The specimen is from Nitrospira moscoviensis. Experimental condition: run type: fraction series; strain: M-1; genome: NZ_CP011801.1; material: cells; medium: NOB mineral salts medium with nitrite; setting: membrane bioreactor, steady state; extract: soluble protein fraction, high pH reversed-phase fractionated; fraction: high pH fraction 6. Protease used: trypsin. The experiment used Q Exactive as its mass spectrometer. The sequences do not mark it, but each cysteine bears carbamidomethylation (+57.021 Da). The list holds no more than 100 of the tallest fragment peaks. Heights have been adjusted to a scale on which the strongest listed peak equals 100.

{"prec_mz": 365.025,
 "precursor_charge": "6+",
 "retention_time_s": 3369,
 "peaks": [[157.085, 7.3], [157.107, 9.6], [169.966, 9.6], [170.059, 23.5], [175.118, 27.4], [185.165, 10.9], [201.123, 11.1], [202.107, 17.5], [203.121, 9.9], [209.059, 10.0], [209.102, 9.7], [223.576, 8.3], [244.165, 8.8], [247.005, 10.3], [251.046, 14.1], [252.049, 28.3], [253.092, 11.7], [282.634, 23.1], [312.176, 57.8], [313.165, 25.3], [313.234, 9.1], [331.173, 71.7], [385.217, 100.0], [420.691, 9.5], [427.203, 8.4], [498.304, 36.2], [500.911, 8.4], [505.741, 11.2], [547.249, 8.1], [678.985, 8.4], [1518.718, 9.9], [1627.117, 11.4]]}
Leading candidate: RLDLAVEAAHVGIFEHDHR (probable, 90%)
Elemental formula: C96H149N31O28 | Monoisotopic mass: 2184.1188 Da | Backbone bonds with an ion: 8 of 18 | Precursor neutral mass: 2184.106 Da | Order not shown by the fragments: R1-D3, A5-V11, G12-I13, F14-E15
Assigned peaks: 157.107 is y1-H2O, 175.118 is y1, 209.102 is AH internal, 253.092 is HD internal, 282.634 is y4++, 312.176 is y2, 385.217 is b3, 420.691 is y6++, 427.203 is y3, 498.304 is b4, 505.741 is y8++